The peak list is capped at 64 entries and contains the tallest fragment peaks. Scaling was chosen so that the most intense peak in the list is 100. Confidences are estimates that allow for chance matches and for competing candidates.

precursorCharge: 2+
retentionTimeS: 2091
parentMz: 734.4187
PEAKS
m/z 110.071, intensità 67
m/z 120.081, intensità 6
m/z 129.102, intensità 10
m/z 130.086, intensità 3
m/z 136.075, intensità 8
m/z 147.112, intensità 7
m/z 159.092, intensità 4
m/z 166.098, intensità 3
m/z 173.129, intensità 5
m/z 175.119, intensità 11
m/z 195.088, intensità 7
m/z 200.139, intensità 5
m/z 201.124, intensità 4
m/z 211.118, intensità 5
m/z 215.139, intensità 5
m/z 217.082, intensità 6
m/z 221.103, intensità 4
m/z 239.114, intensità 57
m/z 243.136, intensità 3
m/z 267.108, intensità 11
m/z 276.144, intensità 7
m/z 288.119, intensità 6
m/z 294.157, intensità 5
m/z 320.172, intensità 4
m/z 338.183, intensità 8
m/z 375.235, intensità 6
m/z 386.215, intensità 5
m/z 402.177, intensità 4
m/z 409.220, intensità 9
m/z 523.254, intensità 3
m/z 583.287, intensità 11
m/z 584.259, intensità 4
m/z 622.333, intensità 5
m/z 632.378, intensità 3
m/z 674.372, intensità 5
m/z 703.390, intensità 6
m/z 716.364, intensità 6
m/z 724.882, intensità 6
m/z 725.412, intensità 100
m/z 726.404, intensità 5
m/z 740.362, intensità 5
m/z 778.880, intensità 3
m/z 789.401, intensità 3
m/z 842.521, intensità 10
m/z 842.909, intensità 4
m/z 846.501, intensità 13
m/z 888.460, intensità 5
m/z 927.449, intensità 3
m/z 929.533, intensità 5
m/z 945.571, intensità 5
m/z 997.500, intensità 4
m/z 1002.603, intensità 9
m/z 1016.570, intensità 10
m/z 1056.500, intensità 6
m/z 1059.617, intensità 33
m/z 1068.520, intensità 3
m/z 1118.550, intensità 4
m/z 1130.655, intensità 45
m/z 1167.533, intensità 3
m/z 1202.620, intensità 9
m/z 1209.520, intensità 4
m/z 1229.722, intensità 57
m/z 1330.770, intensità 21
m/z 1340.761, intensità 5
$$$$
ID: HTVAGGVLTLTSVGR, probability 99%
Mods: none | Formula: C63H110N20O20 | Mass error: +1.6 ppm | Bonds covered: 9 of 14 | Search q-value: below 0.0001 | Observed mass: 1466.823 Da
Ion assignments: 110.071 [immonium H], 173.129 [int TV-CO], 175.119 [y1], 201.124 [int TV], 211.118 [a2], 215.139 [int LT], 221.103 [b2-H2O], 239.114 [b2], 320.172 [b3-H2O], 338.183 [b3], 409.220 [b4], 622.333 [b7], 632.378 [y6], 725.412 [p-H2O++], 846.501 [y8], 945.571 [y9], 1002.603 [y10], 1059.617 [y11], 1130.655 [y12], 1229.722 [y13], 1330.770 [y14]

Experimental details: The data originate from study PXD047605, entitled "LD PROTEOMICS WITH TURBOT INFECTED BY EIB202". Sample origin: Scophthalmus maximus. The sample: material: liver lipid droplets; time: 48 hours post-injection; treatment: PBS injection (control). Protease for the digest: trypsin. For these measurements the instrument was Q Exactive HF and fragmentation was done by HCD.